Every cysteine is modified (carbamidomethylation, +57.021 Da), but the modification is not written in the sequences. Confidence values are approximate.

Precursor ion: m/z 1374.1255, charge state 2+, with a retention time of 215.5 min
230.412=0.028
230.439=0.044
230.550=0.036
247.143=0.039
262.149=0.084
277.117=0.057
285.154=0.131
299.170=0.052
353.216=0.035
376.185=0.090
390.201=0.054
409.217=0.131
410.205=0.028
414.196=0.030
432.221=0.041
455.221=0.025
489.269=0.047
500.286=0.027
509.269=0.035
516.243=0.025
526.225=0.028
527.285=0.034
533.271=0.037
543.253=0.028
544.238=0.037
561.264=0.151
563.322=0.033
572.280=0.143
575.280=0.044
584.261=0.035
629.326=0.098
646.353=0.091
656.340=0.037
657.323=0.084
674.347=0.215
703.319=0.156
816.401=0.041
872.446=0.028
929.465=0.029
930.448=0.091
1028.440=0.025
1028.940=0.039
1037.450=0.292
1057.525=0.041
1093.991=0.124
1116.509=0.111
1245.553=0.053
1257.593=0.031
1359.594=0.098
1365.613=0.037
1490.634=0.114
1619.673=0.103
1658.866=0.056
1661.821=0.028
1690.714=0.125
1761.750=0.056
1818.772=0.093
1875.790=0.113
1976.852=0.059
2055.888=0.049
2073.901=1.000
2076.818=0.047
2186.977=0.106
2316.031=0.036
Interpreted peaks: no assignments
Possible identities: none found
Neutral mass: 2746.236 Da

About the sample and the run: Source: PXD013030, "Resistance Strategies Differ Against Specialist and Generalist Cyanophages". Recorded for this sample: organism: Synechococcus; treatment: cyanophage infection. Digest: trypsin. Fragmentation was carried out by HCD, with Q Exactive as the instrument.